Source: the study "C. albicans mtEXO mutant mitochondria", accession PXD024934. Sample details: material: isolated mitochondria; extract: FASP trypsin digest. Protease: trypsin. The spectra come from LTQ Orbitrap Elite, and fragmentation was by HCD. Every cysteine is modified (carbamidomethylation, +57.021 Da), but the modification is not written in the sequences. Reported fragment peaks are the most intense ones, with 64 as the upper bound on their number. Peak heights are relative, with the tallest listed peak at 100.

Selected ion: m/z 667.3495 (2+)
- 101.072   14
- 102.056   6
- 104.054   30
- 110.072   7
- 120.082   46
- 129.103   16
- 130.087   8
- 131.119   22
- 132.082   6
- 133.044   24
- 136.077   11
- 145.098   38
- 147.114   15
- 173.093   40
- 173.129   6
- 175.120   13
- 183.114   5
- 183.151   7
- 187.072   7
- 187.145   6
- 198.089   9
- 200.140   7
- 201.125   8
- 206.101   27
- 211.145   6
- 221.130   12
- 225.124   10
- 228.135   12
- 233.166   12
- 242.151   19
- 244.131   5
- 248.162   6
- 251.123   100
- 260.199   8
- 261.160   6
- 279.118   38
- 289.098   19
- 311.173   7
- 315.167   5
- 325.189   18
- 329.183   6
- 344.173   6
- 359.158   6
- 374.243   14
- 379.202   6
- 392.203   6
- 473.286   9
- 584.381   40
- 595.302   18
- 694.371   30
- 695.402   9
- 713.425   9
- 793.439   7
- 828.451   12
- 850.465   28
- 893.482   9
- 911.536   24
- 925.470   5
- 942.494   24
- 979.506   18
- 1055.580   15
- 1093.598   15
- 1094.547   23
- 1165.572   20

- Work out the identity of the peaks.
  147.114 → y1
260.199 → y2
374.243 → y3
584.381 → y5
713.425 → y6
828.451 → y7
942.494 → y8
1055.580 → y9
279.118 → b2
392.203 → b3
129.103 → y1-H2O
130.087 → y1-NH3
925.470 → y8-NH3
251.123 → a2
325.189 → int PLN
102.056 → imm(E)
104.054 → imm(M)
120.082 → imm(F)

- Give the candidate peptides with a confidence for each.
  1) MFLNDEPLNLK	99%

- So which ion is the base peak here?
  The m/z 251.123 peak is a2, meaning the first 2 residues (MF), charge 1+, minus CO.

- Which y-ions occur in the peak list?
  y1, y2, y3, y5, y6, y7, y8 and y9.

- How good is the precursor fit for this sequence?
  Computed m/z 667.3447, giving +7.2 ppm error.